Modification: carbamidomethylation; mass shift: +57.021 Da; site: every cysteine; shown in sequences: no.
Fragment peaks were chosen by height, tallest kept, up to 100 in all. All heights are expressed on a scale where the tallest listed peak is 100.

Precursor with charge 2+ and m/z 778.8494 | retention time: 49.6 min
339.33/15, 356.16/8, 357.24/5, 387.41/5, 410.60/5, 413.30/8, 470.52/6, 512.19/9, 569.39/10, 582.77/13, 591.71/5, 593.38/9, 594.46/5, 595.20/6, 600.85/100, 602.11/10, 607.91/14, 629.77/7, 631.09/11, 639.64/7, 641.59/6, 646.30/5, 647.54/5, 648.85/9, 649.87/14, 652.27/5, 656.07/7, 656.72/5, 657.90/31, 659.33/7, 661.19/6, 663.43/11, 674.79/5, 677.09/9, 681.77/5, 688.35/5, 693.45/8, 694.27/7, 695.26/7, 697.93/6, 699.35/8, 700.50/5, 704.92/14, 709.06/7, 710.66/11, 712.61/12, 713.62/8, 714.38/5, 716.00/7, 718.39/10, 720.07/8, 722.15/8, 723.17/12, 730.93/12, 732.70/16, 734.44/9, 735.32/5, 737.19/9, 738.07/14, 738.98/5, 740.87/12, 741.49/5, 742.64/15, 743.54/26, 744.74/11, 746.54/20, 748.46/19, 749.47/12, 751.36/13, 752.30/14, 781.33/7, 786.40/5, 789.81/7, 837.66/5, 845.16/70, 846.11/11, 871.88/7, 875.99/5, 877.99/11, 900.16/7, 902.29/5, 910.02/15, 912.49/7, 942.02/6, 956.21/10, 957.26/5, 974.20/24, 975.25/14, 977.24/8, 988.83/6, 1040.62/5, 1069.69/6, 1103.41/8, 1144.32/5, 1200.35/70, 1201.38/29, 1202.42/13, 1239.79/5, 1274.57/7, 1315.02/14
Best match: ELNPEEGEM[Oxidation]VEEK[Label:13C(6)15N(2)]
Assignment confidence: very high
Mods: oxidation on M9 and a heavy SILAC label on K13
Precursor error: +2.5 ppm
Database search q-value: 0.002
Organism: Homo sapiens
Neutral mass: 1555.684 Da
Marked peaks: y10²⁺ (600.85), y7 (845.16), y10 (1200.35), y11²⁺ (657.90), y10 13C (1201.38), y8 (974.20), y8 13C (975.25), y7 13C (846.11), y8-H2O (956.21), y4 (512.19), y9 (1103.41), b10 (1144.32)

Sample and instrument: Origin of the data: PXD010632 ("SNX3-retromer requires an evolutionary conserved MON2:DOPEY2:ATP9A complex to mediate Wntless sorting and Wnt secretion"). The sample under study is from Homo sapiens. Experimental condition: strain: RPE-1; material: cell lysate; extract: GFP nanotrap immunoprecipitation; silac channels: GFP (light), GFP-SNX3 (medium), GFP-SNX12 (heavy). The proteins were cleaved with trypsin. MS/MS on LTQ Orbitrap Velos, fragmentation by CID. Fragments were measured at unit resolution, so match them within 0.5 m/z.